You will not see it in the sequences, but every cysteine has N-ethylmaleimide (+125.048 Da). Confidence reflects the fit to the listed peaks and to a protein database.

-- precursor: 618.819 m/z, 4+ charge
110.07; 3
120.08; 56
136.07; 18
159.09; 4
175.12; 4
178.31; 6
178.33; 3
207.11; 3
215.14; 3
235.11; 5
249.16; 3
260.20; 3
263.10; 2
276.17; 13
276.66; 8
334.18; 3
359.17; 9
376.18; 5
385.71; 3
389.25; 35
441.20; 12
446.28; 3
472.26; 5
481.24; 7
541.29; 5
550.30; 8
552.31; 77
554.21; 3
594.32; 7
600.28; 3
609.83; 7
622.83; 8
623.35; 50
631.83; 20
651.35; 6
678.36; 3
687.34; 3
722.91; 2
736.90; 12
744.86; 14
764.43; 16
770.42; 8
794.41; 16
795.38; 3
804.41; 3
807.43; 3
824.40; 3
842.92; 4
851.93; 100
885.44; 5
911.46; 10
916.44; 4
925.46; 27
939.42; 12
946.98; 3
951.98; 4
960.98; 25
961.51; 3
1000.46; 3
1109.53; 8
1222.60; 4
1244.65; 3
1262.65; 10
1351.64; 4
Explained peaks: immonium H (110.07), immonium F (120.08), immonium Y (136.07), y(1)+ (175.12), int. AY-CO (207.11), b(2)+ (215.14), int. AY (235.11), int. DF (263.10), y(2)+ (276.17), y(4)++ (276.66), b(3)-H2O+ (334.18), y(6)++ (385.71), y(3)+ (389.25), int. PLDD (441.20), b(4)+ (481.24), b(10)-H2O++ (541.29), b(10)++ (550.30), y(4)+ (552.31), b(5)+ (594.32), b(11)-H2O++ (622.83), y(5)+ (623.35), b(11)++ (631.83), b(6)+ (651.35), y(11)++ (687.34), b(13)++ (736.90), b(7)+ (764.43), y(6)+ (770.42), b(14)++ (794.41), b(15)-H2O++ (842.92), b(15)++ (851.93), y(7)+ (885.44), y(15)++ (911.46), b(16)-H2O++ (916.44), b(16)++ (925.46), b(17)-H2O++ (951.98), b(17)++ (960.98), y(8)+ (1000.46), b(11)+ (1262.65)
Best hit: LTHELGIPHTYPLDDFAYLTR (0.99)
PTMs: none | Chemical formula: C115H170N28O33 | Calculated mass: 2471.2485 Da | Matched intensity: 83% | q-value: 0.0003 | Precursor neutral mass: 2471.247 Da | Order taken from the database: L1-T2, H3-E4, P8-T10, P12-L13

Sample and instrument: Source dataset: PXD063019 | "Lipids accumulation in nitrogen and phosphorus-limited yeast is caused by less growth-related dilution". Species listed for the study: Yarrowia lipolytica and Rhodotorula toruloides. Sample details: strain: IFO0880; material: cells; method: label-free data-dependent acquisition, Orbitrap Fusion Lumos. Proteins were subjected to digestion with trypsin. How were the ions fragmented? By HCD.